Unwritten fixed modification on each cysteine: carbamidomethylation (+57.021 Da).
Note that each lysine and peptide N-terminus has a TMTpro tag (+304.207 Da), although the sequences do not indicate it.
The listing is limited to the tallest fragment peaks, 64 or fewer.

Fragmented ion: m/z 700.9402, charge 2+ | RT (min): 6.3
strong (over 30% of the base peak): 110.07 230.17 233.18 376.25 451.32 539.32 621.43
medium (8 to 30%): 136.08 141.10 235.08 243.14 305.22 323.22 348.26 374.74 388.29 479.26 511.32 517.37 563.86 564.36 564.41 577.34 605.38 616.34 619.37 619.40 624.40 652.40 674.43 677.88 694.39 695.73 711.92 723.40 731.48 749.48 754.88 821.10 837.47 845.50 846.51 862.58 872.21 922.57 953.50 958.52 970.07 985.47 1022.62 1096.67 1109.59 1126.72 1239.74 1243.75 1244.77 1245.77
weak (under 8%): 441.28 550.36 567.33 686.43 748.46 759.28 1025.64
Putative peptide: AYIQGLK
Certainty: very high, 99%
Modifications: only the fixed ones
Monoisotopic mass: 1399.8684 Da
Precursor error: -1.8 ppm
Cleavages seen: 6 of 6
From protein: All-trans-retinol 13,14-reductase (RETSAT, Q6NUM9)
Position in protein: 175-181
Observed mass: 1399.866 Da
Residues the ladder does not order: none
Assignments:
  451.32 y1
  539.32 b2
  376.25 b1
  621.43 y3
  652.40 b3
  305.22 cleaved tag
  749.48 y4
  564.41 y2
  511.32 a2
  624.40 a3
  862.58 y5
  348.26 a1
  136.08 immonium Y
  837.47 b5
  1025.64 y6

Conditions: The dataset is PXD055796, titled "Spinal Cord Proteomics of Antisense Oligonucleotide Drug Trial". The origin of the sample is Homo sapiens. The sample: run type: fraction series; material: spinal cord tissue; extract: high-pH reversed-phase peptide fraction; fraction: 23. Protease for the digest: trypsin. Instrument = Orbitrap Astral; fragmentation = HCD.